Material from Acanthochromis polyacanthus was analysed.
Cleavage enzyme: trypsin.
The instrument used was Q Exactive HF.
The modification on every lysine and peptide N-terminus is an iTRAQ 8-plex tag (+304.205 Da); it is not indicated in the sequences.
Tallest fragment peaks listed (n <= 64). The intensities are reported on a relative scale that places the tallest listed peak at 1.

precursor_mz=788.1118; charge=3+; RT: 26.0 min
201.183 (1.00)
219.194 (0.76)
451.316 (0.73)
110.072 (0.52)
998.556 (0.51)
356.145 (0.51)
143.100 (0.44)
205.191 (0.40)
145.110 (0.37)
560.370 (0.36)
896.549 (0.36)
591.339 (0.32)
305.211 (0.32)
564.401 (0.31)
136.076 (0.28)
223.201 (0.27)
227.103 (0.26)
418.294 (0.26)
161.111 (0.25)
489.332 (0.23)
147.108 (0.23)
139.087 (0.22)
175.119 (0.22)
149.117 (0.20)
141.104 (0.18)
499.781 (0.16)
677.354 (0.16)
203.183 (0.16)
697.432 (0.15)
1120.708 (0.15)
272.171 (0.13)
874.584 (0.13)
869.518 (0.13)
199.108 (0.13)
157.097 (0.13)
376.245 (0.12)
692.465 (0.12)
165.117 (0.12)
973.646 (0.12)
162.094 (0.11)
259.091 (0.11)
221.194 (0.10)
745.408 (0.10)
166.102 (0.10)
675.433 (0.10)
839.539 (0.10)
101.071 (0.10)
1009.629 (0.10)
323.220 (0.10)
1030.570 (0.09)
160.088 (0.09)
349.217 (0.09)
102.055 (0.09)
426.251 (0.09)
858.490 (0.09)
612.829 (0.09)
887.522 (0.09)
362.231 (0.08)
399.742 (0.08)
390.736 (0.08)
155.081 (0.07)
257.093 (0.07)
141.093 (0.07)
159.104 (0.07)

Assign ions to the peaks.
451.316 is y1 +K; 564.401 is y2 +I; 692.465 is y3 +Q; 839.539 is y4 +F; 896.549 is y5 +G; 1009.629 is y6 +I; 418.294 is b1 +L; 489.332 is b2 +A; 560.370 is b3 +A; 697.432 is b4 +H; 349.217 is b4++; 399.742 is b5++ +T; 869.518 is b6 +A; 998.556 is b7 +E; 499.781 is b7++; 612.829 is b9++ +PE; 677.354 is b10++ +E; 675.433 is y3-NH3; 390.736 is b5-H2O++; 426.251 is b6-H2O++; 356.145 is int EPE; 101.071 is imm Q; 102.055 is imm E; 110.072 is imm H; 305.211 is cleaved tag

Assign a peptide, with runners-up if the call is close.
LAAHTAEPEEIGFQIK
Reliability: almost certain

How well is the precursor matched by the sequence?
Since the calculated m/z is 788.1124, the error works out to -0.8 ppm.

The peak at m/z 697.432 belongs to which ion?
Ion b4 is the peak at m/z 697.432: the first 4 residues (LAAH), charge 1+.